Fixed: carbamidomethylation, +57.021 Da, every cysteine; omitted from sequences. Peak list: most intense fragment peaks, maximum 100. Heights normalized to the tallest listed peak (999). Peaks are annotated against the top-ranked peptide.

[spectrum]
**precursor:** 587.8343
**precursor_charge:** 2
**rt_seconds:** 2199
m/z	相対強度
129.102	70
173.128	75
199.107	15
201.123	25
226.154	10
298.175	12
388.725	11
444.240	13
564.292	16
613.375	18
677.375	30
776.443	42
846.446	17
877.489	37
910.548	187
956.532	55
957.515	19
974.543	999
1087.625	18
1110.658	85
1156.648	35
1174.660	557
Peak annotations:
mz,ion
129.102,y1-H2O
173.128,a2
199.107,PT internal
201.123,b2
298.175,b3
388.725,y6++
564.292,y4
613.375,y5-CH4SO
677.375,y5
776.443,y6
877.489,y7
910.548,y8-CH4SO
956.532,y8-H2O
957.515,y8-NH3
974.543,y8
1087.625,y9
1174.660,precursor
Peptide candidates:
1. SLPTVIM[+15.9949]RNK (0.99)
Mods: oxidation on M7
Mass error: +0.1 ppm
Intensity explained: 93%
Protein's organism: Homo sapiens
Neutral mass: 1173.654 Da

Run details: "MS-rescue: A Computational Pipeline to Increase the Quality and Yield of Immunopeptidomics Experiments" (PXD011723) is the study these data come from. The biological source of the sample is Homo sapiens. Experimental condition: strain: Jurkat; material: cells; health: T-cell acute lymphoblastic leukemia; treatment: lysis with Triton X-100; dose: 0.113% (w/v); detergent concentration: high relative to critical micelle concentration; extract: HLA class I immunoprecipitation (W6/32); fraction: pooled odd fractions. There was no protease digestion in this experiment. Acquisition instrument: Orbitrap Fusion Lumos.